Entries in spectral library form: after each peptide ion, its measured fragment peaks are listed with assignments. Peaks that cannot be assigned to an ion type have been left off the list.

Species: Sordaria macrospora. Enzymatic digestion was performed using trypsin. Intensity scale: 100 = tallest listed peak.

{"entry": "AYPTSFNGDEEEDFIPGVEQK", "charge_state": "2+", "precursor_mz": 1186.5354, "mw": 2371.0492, "mz_values": [171.113, 199.108, 207.112, 235.107, 258.145, 268.129, 275.171, 286.140, 383.191, 386.204, 404.213, 415.198, 433.205, 502.227, 503.291, 511.246, 547.249, 560.302, 639.341, 640.335, 657.357, 770.443, 917.507, 1032.537, 1161.569, 1162.583, 1591.692, 1705.747, 1852.782, 2137.930], "intensity_values": [2, 5, 3, 1, 2, 2, 3, 2, 5, 6, 5, 1, 1, 1, 1, 5, 2, 4, 4, 4, 100, 6, 4, 2, 1, 1, 3, 1, 2, 1], "assignment": ["PT-CO internal", "PT internal", "a(2)", "b(2)", "y(2)-NH3", "PTS-H2O internal", "y(2)", "PTS internal", "PGVE internal", "y(3)-H2O", "y(3)", "b(4)-H2O", "b(4)", "b(5)-H2O", "y(4)", "PGVEQ internal", "PTSFN internal", "y(5)", "y(6)-H2O", "y(6)-NH3", "y(6)", "y(7)", "y(8)", "y(9)", "y(10)", "y(10)+i", "y(14)", "y(15)", "b(17)-NH3", "y(19)"]}
ID confidence: 99%

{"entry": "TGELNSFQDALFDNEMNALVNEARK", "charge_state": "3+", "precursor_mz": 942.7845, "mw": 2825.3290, "mz_values": [202.082, 215.138, 228.134, 243.133, 244.092, 260.124, 270.107, 288.119, 300.155, 303.214, 315.129, 349.151, 374.251, 383.191, 391.162, 401.203, 498.222, 503.296, 515.243, 585.257, 600.306, 617.337, 716.406, 829.489, 900.525, 1014.569, 1145.611, 1176.557, 1388.691, 1650.789, 1651.792, 1834.921], "intensity_values": [7, 7, 10, 10, 10, 8, 11, 100, 15, 7, 8, 6, 17, 9, 8, 16, 12, 9, 10, 8, 8, 65, 56, 48, 36, 55, 50, 7, 52, 52, 74, 28], "assignment": ["NS internal", "EL-CO internal", "LN internal", "EL internal", "QD internal", "a(3)", "b(3)-H2O", "b(3)", "GEL internal", "y(2)", "QDA internal", "NSF internal", "y(3)", "b(4)-H2O", "FQD internal", "b(4)", "b(5)-NH3", "y(4)", "b(5)", "b(6)-NH3", "y(5)-NH3", "y(5)", "y(6)", "y(7)", "y(8)", "y(9)", "y(10)", "b(11)", "y(12)", "y(14)", "y(14)+i", "y(16)"]}
ID confidence: 99%

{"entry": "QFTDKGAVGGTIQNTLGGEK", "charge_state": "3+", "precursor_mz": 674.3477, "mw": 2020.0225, "mz_values": [147.113, 198.087, 216.098, 242.151, 248.138, 333.176, 390.197, 474.201, 503.282, 604.330, 700.348, 701.347, 718.373, 731.340, 828.424, 846.434, 887.428, 943.457, 944.446, 959.514, 1044.504, 1045.507, 1062.514, 1117.576, 1174.608], "intensity_values": [12, 10, 6, 7, 15, 14, 44, 9, 25, 32, 7, 17, 86, 28, 38, 100, 7, 4, 6, 34, 19, 22, 14, 12, 29], "assignment": ["y(1)", "NT-H2O internal", "NT internal", "IQ internal", "a(2)", "y(3)", "y(4)", "b(4)-H2O", "y(5)", "y(6)", "b(14)-H2O^2", "y(7)-NH3", "y(7)", "b(7)-NH3", "y(8)-H2O", "y(8)", "b(9)-NH3", "b(10)-H2O", "b(10)-NH3", "y(9)", "b(11)-H2O", "b(11)-H2O+i", "b(11)", "y(11)", "y(12)"]}
ID confidence: 99%

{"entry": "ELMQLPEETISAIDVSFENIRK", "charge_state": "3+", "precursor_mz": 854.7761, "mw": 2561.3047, "mz_values": [199.108, 215.139, 225.121, 227.102, 243.133, 260.106, 373.190, 374.174, 457.191, 484.221, 502.231, 530.338, 570.277, 597.313, 615.317, 893.477, 965.989, 992.551, 1107.576, 1220.668, 1291.684, 1378.723, 1947.996], "intensity_values": [3, 23, 2, 10, 25, 30, 14, 3, 7, 8, 11, 3, 8, 3, 3, 28, 2, 24, 31, 24, 21, 51, 100], "assignment": ["PE-CO internal", "a(2)", "b(2)-H2O", "PE internal", "b(2)", "MQ internal", "LMQ internal", "b(3)", "PEET internal", "b(4)-H2O", "b(4)", "y(4)", "PEETI internal", "b(5)-H2O", "b(5)", "y(7)", "y(17)-NH3^2", "y(8)", "y(9)", "y(10)", "y(11)", "y(12)", "y(17)"]}
ID confidence: 99%